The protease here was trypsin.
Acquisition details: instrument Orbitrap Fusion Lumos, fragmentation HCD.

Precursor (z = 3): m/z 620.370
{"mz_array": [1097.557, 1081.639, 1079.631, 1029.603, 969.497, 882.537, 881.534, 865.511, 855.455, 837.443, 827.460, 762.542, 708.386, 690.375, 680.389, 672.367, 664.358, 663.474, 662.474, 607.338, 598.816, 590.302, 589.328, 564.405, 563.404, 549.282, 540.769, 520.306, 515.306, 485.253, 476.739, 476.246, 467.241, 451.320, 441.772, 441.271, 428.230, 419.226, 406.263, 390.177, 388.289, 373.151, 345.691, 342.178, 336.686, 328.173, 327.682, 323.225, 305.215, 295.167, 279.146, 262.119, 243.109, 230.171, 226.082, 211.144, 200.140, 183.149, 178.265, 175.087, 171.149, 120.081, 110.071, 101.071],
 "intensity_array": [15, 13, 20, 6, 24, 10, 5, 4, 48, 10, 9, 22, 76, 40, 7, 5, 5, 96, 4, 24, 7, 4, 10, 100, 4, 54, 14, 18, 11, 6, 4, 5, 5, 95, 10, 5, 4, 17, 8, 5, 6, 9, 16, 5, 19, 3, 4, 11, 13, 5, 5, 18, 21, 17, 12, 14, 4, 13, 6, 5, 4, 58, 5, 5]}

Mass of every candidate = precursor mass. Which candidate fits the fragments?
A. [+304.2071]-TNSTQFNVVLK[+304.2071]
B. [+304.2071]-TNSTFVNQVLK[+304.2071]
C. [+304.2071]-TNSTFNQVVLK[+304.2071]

Answer: C
Matched b and y ions by option: 9 for A, 8 for B and 11 for C.

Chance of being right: 0.99
Peaks accounted for: imm(Q) 101.07 | imm(F) 120.08 | int. NQ 243.11 | int. FN 262.12 | intact tag 305.22 | int. NQV 342.18 | int. FNQ 390.18 | b1 406.26 | y1 451.32 | b2 520.31 | y2 564.41 | b3-H2O 589.33 | b3 607.34 | y3 663.47 | a4 680.39 | b4-H2O 690.38 | b4 708.39 | y4 762.54 | a5 827.46 | b5-H2O 837.44 | b5 855.46 | b6 969.50 | b7 1097.56